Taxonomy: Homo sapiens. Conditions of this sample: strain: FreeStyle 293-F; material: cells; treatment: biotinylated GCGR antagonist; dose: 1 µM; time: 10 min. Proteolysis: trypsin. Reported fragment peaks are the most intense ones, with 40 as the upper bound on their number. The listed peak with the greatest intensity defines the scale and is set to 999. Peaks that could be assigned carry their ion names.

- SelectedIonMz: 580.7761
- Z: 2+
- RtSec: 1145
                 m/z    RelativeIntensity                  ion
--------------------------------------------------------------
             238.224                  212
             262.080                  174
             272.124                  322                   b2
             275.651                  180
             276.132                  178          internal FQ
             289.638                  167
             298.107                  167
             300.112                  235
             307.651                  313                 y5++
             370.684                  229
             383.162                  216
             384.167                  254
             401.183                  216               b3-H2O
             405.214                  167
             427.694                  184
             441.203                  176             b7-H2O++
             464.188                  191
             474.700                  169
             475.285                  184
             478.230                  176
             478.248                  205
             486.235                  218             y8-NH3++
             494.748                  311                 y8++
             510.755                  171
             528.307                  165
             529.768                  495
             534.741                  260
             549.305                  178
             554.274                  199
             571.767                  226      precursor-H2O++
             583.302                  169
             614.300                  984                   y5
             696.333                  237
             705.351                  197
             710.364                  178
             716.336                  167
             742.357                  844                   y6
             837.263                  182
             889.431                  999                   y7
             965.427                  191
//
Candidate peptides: {"(+57.02)-DVFQHSQSR": 0.60, "D(+57.02)VFQHSQSR": 0.25}
Same sequence; the site is what is uncertain.
Protein's organism: Homo sapiens | Measured neutral mass: 1159.538 Da